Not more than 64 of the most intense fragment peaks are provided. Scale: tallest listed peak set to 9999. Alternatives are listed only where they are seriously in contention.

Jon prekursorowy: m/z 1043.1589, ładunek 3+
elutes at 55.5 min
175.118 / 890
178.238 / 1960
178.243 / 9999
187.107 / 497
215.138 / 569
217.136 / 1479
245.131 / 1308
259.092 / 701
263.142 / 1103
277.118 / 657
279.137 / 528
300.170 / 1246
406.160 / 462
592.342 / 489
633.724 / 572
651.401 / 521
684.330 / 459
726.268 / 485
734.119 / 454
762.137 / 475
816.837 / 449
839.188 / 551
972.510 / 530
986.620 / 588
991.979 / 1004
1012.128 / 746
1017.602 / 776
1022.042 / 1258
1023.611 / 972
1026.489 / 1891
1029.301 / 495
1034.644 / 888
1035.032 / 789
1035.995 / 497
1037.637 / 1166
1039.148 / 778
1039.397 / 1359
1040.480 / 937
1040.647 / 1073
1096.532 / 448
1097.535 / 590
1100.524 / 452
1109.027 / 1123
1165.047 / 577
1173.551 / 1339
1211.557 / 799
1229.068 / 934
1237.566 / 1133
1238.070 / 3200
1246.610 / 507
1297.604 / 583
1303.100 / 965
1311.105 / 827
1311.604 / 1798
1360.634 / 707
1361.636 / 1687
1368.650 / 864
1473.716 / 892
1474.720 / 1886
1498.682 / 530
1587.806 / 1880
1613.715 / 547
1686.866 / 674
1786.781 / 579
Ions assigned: y2-H2O = 245.131, y2 = 263.142, b5 = 592.342, b18-NH3^2 = 1026.489, b9 = 1096.532, b9 M+1 = 1097.535, b10 = 1211.557, b21-NH3^2 = 1229.068, b21^2 = 1237.566, b21^2 M+1 = 1238.070, b22^2 = 1311.105, b22^2 M+1 = 1311.604
Assignment: VIEHIM[Oxidation]EDLDTNADKQLSFEEFIMLM 0.60
Precursor neutral mass: 3126.455 Da

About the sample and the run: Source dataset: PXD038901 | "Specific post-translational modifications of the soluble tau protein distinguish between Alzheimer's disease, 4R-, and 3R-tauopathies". Sample: Homo sapiens. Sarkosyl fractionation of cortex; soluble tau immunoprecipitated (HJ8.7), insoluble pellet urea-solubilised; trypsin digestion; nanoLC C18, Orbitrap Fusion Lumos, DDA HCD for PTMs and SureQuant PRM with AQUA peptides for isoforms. The sample: material: post mortem brain cortex. Protein digestion was performed with trypsin. For these measurements the instrument was Orbitrap Fusion Lumos and fragmentation was done by HCD.